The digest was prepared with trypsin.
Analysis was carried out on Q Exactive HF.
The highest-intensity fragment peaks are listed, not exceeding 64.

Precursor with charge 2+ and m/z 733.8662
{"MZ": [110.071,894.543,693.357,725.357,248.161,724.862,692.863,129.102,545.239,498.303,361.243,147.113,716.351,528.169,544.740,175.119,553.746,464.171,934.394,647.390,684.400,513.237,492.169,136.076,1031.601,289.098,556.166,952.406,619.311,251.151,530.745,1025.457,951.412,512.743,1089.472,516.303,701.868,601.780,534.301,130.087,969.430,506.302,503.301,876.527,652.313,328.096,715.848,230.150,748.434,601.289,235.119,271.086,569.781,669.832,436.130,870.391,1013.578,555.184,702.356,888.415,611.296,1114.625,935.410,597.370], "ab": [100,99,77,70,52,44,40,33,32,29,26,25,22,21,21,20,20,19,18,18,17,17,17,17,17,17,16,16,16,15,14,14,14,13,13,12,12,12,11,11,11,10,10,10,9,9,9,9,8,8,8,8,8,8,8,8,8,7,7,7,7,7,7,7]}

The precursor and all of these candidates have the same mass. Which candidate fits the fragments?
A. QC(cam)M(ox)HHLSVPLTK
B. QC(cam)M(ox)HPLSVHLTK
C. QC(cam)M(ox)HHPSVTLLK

Answer B: QC(cam)M(ox)HPLSVHLTK.

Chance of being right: 0.99
Ion assignments: Imm-H = 110.071; y1-18 = 129.102; y1-17 = 130.087; y1 = 147.113; y2-18 = 230.150; int. HP = 235.119; y2 = 248.161; int. HL = 251.151; b2-18 = 271.086; b2 = 289.098; y3 = 361.243; b3 = 436.130; y4 = 498.303; y9^2+ = 516.303; int. PLSVH = 534.301; b9-18^2+ = 544.740; b9-17^2+ = 545.239; b9^2+ = 553.746; b4-18 = 555.184; b4-17 = 556.166; y5 = 597.370; b10-18^2+ = 601.289; b10-17^2+ = 601.780; int. PLSVHL = 647.390; y11^2+ = 669.832; y6 = 684.400; precursor-64^2+ = 701.868; precursor-18^2+ = 724.862; precursor-17^2+ = 725.357; y8-18 = 876.527; y8 = 894.543; b8-18 = 951.412; b8-17 = 952.406; b8 = 969.430; y9-18 = 1013.578; y9 = 1031.601; b9-17 = 1089.472